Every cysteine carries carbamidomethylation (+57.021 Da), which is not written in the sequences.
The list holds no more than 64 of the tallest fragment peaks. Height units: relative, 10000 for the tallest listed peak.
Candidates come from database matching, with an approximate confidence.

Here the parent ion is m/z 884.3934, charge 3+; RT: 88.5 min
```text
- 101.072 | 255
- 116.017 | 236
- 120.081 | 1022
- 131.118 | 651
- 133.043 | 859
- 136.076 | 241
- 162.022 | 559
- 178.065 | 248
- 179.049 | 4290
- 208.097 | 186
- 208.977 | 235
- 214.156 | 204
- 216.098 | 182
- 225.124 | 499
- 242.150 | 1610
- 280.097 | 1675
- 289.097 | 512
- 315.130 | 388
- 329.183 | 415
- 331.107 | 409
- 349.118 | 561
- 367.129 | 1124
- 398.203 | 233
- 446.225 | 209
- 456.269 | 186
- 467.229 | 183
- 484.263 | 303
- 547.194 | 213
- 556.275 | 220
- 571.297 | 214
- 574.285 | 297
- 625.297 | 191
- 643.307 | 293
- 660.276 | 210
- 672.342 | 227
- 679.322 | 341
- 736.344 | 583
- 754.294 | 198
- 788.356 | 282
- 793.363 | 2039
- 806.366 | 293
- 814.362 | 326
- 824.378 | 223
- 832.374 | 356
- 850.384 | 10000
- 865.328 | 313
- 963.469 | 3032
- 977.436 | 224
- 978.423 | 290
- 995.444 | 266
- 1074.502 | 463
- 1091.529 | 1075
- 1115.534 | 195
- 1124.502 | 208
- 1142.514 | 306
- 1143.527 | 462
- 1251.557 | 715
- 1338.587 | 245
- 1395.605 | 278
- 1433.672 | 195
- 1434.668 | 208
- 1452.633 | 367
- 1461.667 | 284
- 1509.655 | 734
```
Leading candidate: LQSSSASYGGGFGGGSCQLGGGRGVSTC (99%)
Molecular formula: C106H167N35O41S2
Error: +3.2 ppm
Explained intensity: 83%
Bond coverage: 19 of 27
From protein: Keratin, type I cytoskeletal 13 (KRT13, P13646)
Position in protein: 5-32
Organism: Homo sapiens
Precursor neutral mass: 2650.158 Da
Order not shown by the fragments: L1-Q2, S4-A6, S7-Y8, R23-V25
Peak labels: Imm-Q (101.07), Imm-F (120.08), Imm-C(cam) (133.04), Imm-Y (136.08), y(1) (179.05), a(2) (214.16), internal QS (216.10), b(2)-NH3 (225.12), b(2) (242.15), y(2) (280.10), internal CQ (289.10), b(3) (329.18), y(3)-H2O (349.12), y(3) (367.13), b(4)-H2O (398.20), b(6)-H2O (556.28), b(6) (574.29), b(7)-H2O (643.31), y(6) (679.32), y(7) (736.34), y(8) (793.36), b(8)-H2O (806.37), b(8) (824.38), y(9)-H2O (832.37), y(9) (850.38), y(10) (963.47), b(11)-H2O (977.44), b(11)-NH3 (978.42), b(11) (995.44), y(11)-NH3 (1074.50), y(11) (1091.53), b(12)-H2O (1124.50), b(12) (1142.51), y(12) (1251.56), y(13) (1338.59), y(14) (1395.61), y(15) (1452.63), y(16) (1509.66)

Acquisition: The sample originates from Homo sapiens. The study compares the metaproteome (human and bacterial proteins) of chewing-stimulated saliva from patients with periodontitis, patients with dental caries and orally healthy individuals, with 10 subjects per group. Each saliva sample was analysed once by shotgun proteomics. Experimental condition: material: stimulated saliva; extract: LysC and trypsin digest; method: nano-LC C18 reversed phase, Q Exactive HF, top12 DDA HCD. Ion dissociation was performed by HCD.